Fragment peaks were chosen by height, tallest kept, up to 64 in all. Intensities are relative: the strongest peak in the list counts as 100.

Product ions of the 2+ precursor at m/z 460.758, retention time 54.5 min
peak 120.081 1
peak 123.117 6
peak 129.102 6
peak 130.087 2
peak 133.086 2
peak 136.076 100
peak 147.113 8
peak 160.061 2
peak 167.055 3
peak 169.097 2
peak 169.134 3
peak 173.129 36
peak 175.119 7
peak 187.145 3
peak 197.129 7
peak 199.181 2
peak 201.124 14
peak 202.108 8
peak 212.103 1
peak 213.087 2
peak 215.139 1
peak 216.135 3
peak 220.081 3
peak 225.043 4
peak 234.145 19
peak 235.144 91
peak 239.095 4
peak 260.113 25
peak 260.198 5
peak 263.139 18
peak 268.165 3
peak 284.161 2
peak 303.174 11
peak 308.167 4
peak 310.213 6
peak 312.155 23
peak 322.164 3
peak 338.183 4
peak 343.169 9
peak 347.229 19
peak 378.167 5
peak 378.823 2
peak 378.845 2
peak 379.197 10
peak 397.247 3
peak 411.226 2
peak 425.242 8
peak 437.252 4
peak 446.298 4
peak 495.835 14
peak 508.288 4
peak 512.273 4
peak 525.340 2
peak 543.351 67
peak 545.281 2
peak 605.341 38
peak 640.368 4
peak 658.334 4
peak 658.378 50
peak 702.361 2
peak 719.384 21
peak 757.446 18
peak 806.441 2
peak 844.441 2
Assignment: YVDPVISK
Match probability: 99%
PTMs: none; Monoisotopic mass: 919.5015 Da; Intensity explained: 70%; Backbone bonds with an ion: 7 of 7; Protein match: Ensconsin (MAP7, Q14244); Order taken from the database: none
Explained peaks:
129.102: y1-H2O
130.087: y1-NH3
136.076: immonium Y
147.113: y1
169.134: internal-PV-CO
173.129: internal-IS-CO
197.129: internal-PV
201.124: internal-IS
213.087: internal-DP
215.139: y4-NH3++
216.135: y2-H2O
234.145: y2
235.144: a2
263.139: b2
310.213: internal-PVI
312.155: internal-VDP
347.229: y3
378.167: b3
397.247: internal-PVIS
411.226: internal-VDPV
425.242: internal-DPVI
446.298: y4
525.340: y5-H2O
543.351: y5
640.368: y6-H2O
658.378: y6
757.446: y7

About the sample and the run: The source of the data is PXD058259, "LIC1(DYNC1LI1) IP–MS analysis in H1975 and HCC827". Sample organism: Homo sapiens. Conditions of this sample: strain: HCC827; material: cell lysate immunoprecipitate; extract: anti-V5 immunoprecipitation, in-gel digest. The sample was digested using trypsin. Fragmented using HCD.